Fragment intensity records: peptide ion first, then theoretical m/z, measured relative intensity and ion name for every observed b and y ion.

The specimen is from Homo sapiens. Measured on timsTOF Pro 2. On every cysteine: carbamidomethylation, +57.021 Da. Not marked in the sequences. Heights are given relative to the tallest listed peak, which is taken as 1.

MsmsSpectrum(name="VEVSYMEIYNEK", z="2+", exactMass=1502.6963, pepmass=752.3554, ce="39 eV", mz=[229.12,328.19,390.20,415.22,553.26,578.28,666.35,709.32,795.39,838.37,926.43,951.45,1089.49,1114.51,1176.52,1275.59,1404.64], int=[0.704,0.571,0.642,0.168,0.885,0.323,0.646,0.372,0.341,0.336,1.000,0.372,0.416,0.283,0.451,0.248,0.159], ann=["b2","b3","y3","b4","y4","b5","y5","b6","y6","b7","y7","b8","y8","b9","y9","y10","y11"])

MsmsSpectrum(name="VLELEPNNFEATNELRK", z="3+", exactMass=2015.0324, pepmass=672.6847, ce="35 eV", mz=[342.20,545.34,584.33,659.38,668.34,716.86,760.43,781.38,795.42,831.47,837.93,902.45,958.99,960.51,1107.58,1221.62], int=[0.162,0.258,0.280,0.357,0.296,1.000,0.204,0.274,0.363,0.032,0.392,0.542,0.424,0.217,0.073,0.118], ann=["b3","y4","b5","y5","y11^2","y12^2","y6","y13^2","b7","y7","y14^2","y15^2","y16^2","y8","y9","y10"])

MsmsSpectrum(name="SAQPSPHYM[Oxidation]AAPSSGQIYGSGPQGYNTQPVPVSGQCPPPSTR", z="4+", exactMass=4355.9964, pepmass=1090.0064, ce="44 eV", mz=[543.74,543.75,641.81,654.36,739.87,863.90,945.43,1086.50,1158.52,1185.57,1268.56,1282.62,1440.14,1478.74], int=[0.075,0.475,0.550,1.000,0.908,0.642,0.967,0.233,0.725,0.533,0.575,0.775,0.383,0.392], ann=["b10^2","y10^2","y12^2","y6","y14^2","b17^2","b18^2","y10","b23^2","y11","b25^2","y12","b28^2","y14"])

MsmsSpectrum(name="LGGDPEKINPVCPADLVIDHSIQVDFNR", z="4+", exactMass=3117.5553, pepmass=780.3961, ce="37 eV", mz=[343.16,436.23,440.21,462.74,511.27,560.80,640.82,697.35,778.38,778.41,810.44,871.45,891.47,919.97,924.48,978.50,999.99,1002.51,1120.60,1171.10,1230.59,1280.63], int=[0.299,0.304,0.320,0.474,1.000,0.392,0.454,0.314,0.361,0.490,0.320,0.273,0.577,0.861,0.521,0.516,0.304,0.237,0.289,0.443,0.474,0.170], ann=["b4","y3","b5","b9^2","b10^2","b11^2","b12^2","b7","y6","y13^2","b8","y15^2","y7","y16^2","b9","y8","y17^2","b19^2","b11","b22^2","y10","b12"])

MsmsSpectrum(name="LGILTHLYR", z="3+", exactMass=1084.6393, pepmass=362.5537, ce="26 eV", mz=[284.20,294.67,338.18,345.19,401.73,451.27,588.33,689.37,802.46], int=[0.447,0.501,0.249,0.423,0.447,0.358,0.488,1.000,0.938], ann=["b3","y4^2","y2","y5^2","y6^2","y3","y4","y5","y6"])

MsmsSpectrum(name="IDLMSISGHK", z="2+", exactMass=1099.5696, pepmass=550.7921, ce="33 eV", mz=[341.19,541.31,628.34,759.38,872.47], int=[0.415,0.406,1.000,0.953,0.698], ann=["y3","y5","y6","y7","y8"])

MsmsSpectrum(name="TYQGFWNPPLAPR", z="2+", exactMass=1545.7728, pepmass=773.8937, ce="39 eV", mz=[272.17,343.21,450.20,553.35,597.27,650.40,764.44,783.35,897.39,950.52,1154.61], int=[0.416,0.782,1.000,0.871,0.980,0.713,0.664,0.416,0.703,0.475,0.772], ann=["y2","y3","b4","y5","b5","y6","y7","b6","b7","y8","y10"])

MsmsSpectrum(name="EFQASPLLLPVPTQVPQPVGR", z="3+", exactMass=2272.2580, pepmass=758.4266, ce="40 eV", mz=[232.14,327.19,405.18,428.26,476.21,491.28,539.80,556.32,563.25,589.34,637.86,653.37,660.30,694.41,752.44,773.38,856.02,880.50,886.47,981.55,999.08,999.55,1078.60,1177.67,1195.67,1274.72], int=[0.432,0.896,0.288,0.284,0.315,0.324,1.000,0.378,0.180,0.599,0.423,0.698,0.383,0.432,0.257,0.527,0.595,0.482,0.423,0.189,0.041,0.464,0.784,0.275,0.203,0.243], ann=["y2","y6^2","b3","y4","b4","y9^2","y10^2","y5","b5","y11^2","y12^2","y6","b6","y13^2","y7","b7","y16^2","y8","b8","y9","y19^2","b9","y10","y11","b11","y12"])

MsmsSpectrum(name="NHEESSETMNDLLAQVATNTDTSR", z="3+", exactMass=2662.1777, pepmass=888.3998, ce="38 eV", mz=[478.23,546.77,582.29,637.73,694.28,750.82,794.36,813.30,850.37,865.40,899.90,914.35,964.47,1092.53,1159.43,1201.52,1274.46,1275.07,1276.65,1387.54,1699.72], int=[0.594,0.633,0.805,0.945,1.000,0.797,0.367,0.516,0.570,0.727,0.680,0.453,0.555,0.492,0.414,0.359,0.484,0.625,0.141,0.289,0.070], ann=["y4","y10^2","y11^2","b11^2","b12^2","b13^2","y7","b7","b15^2","y8","b16^2","b8","y9","y10","b10","b22^2","b11","y23^2","y12","b12","b15"])

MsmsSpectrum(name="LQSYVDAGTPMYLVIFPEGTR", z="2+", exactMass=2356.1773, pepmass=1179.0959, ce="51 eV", mz=[329.18,492.25,559.28,591.31,706.34,706.35,777.38,819.44,834.40,918.50,935.45,1031.59,1163.54,1194.65,1325.69,1326.60,1422.74,1523.79,1538.76,1651.84], int=[0.667,0.423,0.901,0.478,0.820,0.820,0.487,0.748,0.559,0.883,0.648,1.000,0.360,0.631,0.469,0.640,0.522,0.207,0.081,0.883], ann=["b3","b4","y5","b5","b6","y6","b7","y7","b8","y8","b9","y9","b11","y10","y11","b12","y12","y13","b14","b15"])

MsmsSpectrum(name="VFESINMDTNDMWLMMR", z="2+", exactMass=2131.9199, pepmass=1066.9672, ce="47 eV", mz=[306.16,376.19,437.20,550.28,690.35,736.36,821.39,867.40,936.41,982.43,1096.47,1312.55,1443.59,1557.63,1583.65], int=[0.584,0.929,0.425,0.425,0.487,0.734,0.717,0.549,0.611,0.345,0.168,0.593,0.496,1.000,0.319], ann=["y2","b3","y3","y4","b6","y5","b7","y6","b8","y7","y8","y10","y11","y12","b13"])

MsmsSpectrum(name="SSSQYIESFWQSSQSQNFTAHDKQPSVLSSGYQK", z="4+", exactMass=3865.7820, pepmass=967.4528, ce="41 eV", mz=[390.16,553.23,666.31,669.32,718.87,782.40,795.35,822.92,882.38,968.50,1029.45,1065.56,1111.55,1175.57,1262.61,1326.64,1430.62], int=[1.000,0.302,0.509,0.579,0.560,0.384,0.667,0.547,0.327,0.396,0.333,0.509,0.792,0.623,0.585,0.377,0.396], ann=["b4","b5","b6","y6","y13^2","y7","b7","y15^2","b8","y9","b9","y10","y20^2","y21^2","y23^2","y24^2","b12"])